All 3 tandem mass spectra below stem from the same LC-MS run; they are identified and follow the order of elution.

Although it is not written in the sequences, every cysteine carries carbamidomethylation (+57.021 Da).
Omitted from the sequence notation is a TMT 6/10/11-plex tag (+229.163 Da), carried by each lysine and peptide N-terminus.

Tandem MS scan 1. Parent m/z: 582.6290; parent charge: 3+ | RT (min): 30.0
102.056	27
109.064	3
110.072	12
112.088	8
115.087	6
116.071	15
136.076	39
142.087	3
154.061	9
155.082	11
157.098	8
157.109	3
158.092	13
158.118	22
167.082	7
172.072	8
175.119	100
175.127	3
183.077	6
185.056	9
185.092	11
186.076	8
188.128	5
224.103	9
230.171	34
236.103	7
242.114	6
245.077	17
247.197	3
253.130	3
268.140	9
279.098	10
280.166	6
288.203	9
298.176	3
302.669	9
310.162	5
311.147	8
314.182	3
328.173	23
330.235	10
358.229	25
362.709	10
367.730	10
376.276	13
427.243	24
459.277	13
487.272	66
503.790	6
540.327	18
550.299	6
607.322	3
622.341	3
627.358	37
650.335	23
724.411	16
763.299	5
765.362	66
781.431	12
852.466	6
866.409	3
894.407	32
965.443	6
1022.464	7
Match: QEYDEAGPSIVH[Oxidation]R
Match probability: 90%
Lower-ranked matches: nothing close
Modified residues: oxidation on H12 | Calculated monoisotopic mass: 1744.8583 Da | Intensity explained: 81% | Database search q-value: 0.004 | Order taken from the database: none
Fragment assignments: {"imm. E": 102.056, "imm. H": 110.072, "imm. R-NH3": 112.088, "imm. Y": 136.076, "GP internal": 155.082, "PS-CO internal": 157.098, "y1-H2O": 157.109, "y1-NH3": 158.092, "PS-H2O internal": 167.082, "y1": 175.119, "PS internal": 185.092, "GPS-H2O internal": 224.103, "tag ion": 230.171, "GPS internal": 242.114, "DE internal": 245.077, "VH[Oxidation] internal": 253.130, "YD internal": 279.098, "PSI-H2O internal": 280.166, "PSI internal": 298.176, "y2-H2O": 310.162, "y2-NH3": 311.147, "y5(2+)": 314.182, "y2": 328.173, "a1": 330.235, "b1": 358.229, "y6(2+)": 362.709, "y3": 427.243, "a2": 459.277, "b2": 487.272, "y4": 540.327, "PSIVH[Oxidation] internal": 550.299, "a3": 622.341, "y5": 627.358, "b3": 650.335, "y6": 724.411, "b4": 765.362, "y7": 781.431, "y8": 852.466, "a5": 866.409, "b5": 894.407, "b6": 965.443, "b7": 1022.464}

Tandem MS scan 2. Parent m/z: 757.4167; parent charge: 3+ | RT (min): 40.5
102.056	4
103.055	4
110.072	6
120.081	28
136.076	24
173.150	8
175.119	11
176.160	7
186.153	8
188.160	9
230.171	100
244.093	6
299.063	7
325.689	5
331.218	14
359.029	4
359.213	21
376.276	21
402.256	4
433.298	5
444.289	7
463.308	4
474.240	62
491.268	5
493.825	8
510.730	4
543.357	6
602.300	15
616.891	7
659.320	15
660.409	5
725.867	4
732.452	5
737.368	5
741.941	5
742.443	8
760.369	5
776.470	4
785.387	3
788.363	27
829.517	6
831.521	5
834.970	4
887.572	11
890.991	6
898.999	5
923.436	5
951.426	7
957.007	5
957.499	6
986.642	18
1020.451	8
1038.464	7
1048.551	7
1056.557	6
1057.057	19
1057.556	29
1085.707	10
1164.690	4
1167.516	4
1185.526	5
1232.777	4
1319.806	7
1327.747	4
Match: EDQGEYSFVVD[Dehydrated]GKK
Match probability: 85%
Lower-ranked matches: nothing close
Modified residues: dehydration on D11 | Calculated monoisotopic mass: 2269.2199 Da | Intensity explained: 70% | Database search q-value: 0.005 | Order taken from the database: D11-K13
Fragment assignments: {"imm. E": 102.056, "imm. F": 120.081, "imm. Y": 136.076, "tag ion": 230.171, "DQ internal": 244.093, "a1": 331.218, "b1": 359.213, "y1": 376.276, "y4(2+)": 444.289, "b2": 474.240, "y5(2+)": 493.825, "y6(2+)": 543.357, "b3": 602.300, "y7(2+)": 616.891, "b4": 659.320, "y8(2+)": 660.409, "y9(2+)": 741.941, "y9(2+) iso1": 742.443, "a5": 760.369, "b5": 788.363, "y11(2+)": 834.970, "y4": 887.572, "y12(2+)": 898.999, "a6": 923.436, "b6": 951.426, "y5": 986.642, "b7-H2O": 1020.451, "b7": 1038.464, "y6": 1085.707, "b8-H2O": 1167.516, "b8": 1185.526, "y7": 1232.777, "y8": 1319.806}

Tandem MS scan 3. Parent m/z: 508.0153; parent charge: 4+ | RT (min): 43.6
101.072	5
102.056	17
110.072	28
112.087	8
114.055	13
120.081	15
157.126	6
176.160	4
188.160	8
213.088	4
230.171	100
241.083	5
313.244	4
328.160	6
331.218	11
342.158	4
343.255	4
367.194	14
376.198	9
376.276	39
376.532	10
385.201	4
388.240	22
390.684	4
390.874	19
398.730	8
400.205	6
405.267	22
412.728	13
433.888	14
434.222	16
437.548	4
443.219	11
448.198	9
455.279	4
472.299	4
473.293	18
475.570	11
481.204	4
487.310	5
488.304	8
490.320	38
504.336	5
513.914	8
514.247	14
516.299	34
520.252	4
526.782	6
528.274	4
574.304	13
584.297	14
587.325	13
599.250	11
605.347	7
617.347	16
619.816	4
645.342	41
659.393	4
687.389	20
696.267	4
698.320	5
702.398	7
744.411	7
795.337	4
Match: TGQEVVFVAEPDNK with a calcium ion in place of two protons (+37.947 Da); the site is not settled
Match probability: 90%
Lower-ranked matches: nothing close
Fragment assignments: {"imm. Q": 101.072, "imm. E": 102.056, "imm. F": 120.081, "tag ion": 230.171, "b1": 331.218, "y1": 376.276, "b2": 388.240, "y2-NH3": 473.293, "a3": 488.304, "y2": 490.320, "b3": 516.299, "y7(2+)": 520.252, "y3": 605.347, "a4": 617.347, "b4": 645.342, "y4": 702.398, "b5": 744.411}

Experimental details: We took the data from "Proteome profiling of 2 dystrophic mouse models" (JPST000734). The specimen is from Mus musculus. The sample: strain: C57BL/6 background; material: tibialis anterior muscle; health: mixed: healthy and Duchenne muscular dystrophy models; time: 80 weeks of age; multiplexed genotypes: wild type, mdx, mdx52 (3 mice each); fraction: IEF fraction 27. Digestion enzyme: trypsin. Instrument: Q Exactive (fragmentation by HCD).